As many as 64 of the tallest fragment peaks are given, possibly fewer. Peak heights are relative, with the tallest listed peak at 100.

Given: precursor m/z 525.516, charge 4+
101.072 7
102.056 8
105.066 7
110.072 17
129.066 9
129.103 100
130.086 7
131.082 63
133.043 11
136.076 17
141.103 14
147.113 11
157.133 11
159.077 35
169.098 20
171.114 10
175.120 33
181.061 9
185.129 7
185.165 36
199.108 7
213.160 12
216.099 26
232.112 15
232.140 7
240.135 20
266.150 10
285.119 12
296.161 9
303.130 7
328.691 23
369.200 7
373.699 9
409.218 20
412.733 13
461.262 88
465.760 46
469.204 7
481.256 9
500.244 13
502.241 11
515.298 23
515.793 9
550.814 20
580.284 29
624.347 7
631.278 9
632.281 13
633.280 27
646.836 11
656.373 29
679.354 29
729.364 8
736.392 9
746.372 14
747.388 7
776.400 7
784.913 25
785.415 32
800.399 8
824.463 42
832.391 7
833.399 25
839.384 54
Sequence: SADEKPAANDAVLASAAEGRR
Confidence: almost certain
PTMs: none
Chemical formula: C85H143N29O33
Calculated mass: 2098.0403 Da
Backbone bonds with an ion: 10 of 20
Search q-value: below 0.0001
Observed mass: 2098.035 Da
Order not fixed by the main ion series: S1-A2, D3-K5, A7-D10, S15-E18, G19-R20
Assignments:
101.072 7 unassigned
102.056 8 imm(E)
105.066 7 unassigned
110.072 17 unassigned
129.066 9 unassigned
129.103 100 unassigned
130.086 7 y3+++
131.082 63 a2
133.043 11 unassigned
136.076 17 unassigned
141.103 14 unassigned
147.113 11 unassigned
157.133 11 unassigned
159.077 35 b2
169.098 20 unassigned
171.114 10 unassigned
175.120 33 y1
181.061 9 unassigned
185.129 7 unassigned
185.165 36 unassigned
199.108 7 unassigned
213.160 12 unassigned
216.099 26 unassigned
232.112 15 unassigned
232.140 7 unassigned
240.135 20 PAA internal
266.150 10 unassigned
285.119 12 unassigned
296.161 9 unassigned
303.130 7 unassigned
328.691 23 unassigned
369.200 7 unassigned
373.699 9 y7++
409.218 20 y8++
412.733 13 unassigned
461.262 88 unassigned
465.760 46 y9++
469.204 7 PAAND internal
481.256 9 unassigned
500.244 13 unassigned
502.241 11 unassigned
515.298 23 y10++
515.793 9 unassigned
550.814 20 y11++
580.284 29 unassigned
624.347 7 unassigned
631.278 9 unassigned
632.281 13 unassigned
633.280 27 unassigned
646.836 11 unassigned
656.373 29 unassigned
679.354 29 unassigned
729.364 8 y7-NH3
736.392 9 y15++
746.372 14 unassigned
747.388 7 unassigned
776.400 7 y16-NH3++
784.913 25 y16++
785.415 32 y16++ iso1
800.399 8 y8-NH3
824.463 42 unassigned
832.391 7 unassigned
833.399 25 unassigned
839.384 54 unassigned

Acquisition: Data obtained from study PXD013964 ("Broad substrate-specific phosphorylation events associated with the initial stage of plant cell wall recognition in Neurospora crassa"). The sample material stems from Neurospora crassa. Conditions of this sample: strain: FGSC 2489; genotype: wild type; medium: Vogel's salts, pre-grown on 2% sucrose; treatment: D-xylose; dose: 2 mM; time: 2 minute. The proteins underwent trypsin digestion. Data were collected on Q Exactive.